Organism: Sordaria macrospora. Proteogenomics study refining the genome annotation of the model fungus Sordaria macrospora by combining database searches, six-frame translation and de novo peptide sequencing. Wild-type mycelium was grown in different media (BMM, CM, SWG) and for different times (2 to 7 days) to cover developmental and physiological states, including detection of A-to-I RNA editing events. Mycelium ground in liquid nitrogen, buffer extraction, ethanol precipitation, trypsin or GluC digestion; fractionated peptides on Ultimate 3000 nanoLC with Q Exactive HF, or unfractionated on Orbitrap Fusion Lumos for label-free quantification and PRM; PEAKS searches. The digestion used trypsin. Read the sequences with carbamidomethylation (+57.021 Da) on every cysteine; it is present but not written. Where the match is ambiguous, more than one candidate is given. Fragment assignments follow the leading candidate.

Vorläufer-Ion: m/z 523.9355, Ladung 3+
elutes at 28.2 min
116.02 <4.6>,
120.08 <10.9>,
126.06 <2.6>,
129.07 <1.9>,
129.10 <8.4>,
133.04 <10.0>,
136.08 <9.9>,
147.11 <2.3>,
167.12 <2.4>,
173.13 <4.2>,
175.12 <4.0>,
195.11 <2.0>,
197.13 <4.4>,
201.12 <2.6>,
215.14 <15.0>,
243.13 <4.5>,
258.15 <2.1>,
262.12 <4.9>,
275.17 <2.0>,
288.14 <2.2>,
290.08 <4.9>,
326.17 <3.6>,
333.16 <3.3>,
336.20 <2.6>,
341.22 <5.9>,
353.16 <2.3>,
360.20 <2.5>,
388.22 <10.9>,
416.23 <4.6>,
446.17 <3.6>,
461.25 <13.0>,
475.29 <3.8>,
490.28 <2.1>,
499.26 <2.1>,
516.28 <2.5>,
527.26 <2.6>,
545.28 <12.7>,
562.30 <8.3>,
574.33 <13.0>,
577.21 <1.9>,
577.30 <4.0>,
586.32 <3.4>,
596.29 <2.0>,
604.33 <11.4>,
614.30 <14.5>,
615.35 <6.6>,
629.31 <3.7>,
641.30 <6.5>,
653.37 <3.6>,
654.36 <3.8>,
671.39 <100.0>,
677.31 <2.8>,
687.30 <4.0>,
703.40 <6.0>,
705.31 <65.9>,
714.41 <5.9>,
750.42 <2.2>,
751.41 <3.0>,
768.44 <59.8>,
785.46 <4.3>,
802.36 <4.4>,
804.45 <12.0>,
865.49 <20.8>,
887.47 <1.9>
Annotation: y1 = 175.12, y3 = 360.20, y4 = 461.25, y5 = 574.33, y6 = 671.39, y6++ = 336.20, y7 = 768.44, y8 = 865.49, b4 = 416.23, b5 = 545.28, b6 = 705.31, b6++ = 353.16, b7 = 802.36, y6-H2O = 653.37, y6-NH3 = 654.36, y7-H2O = 750.42, y7-NH3 = 751.41, b5-H2O = 527.26, b6-H2O = 687.30, a6 = 677.31, internal PP-CO = 167.12, internal PP = 195.11, internal LT-H2O = 197.13, internal LT = 215.14, internal MGV = 288.14, internal EC = 290.08, internal GVEC = 446.17, immonium C(cam) = 133.04
Top hit: KMGVECPPPLTNAR (confidence 0.99)
Modifications: only the fixed ones
Chemical formula: C66H112N20O20S2
Monoisotopic mass: 1568.7803 Da
Precursor error: +2.8 ppm
Intensity explained: 66%
Bonds covered: 9 of 13
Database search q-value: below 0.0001
Organism: Sordaria macrospora
Likely interfering peptide: EITVESIQK (2+), giving y1 = 147.11, b2 = 243.13, y2 = 275.17, y4 = 475.29, y5 = 604.33, y6 = 703.40, y7 = 804.45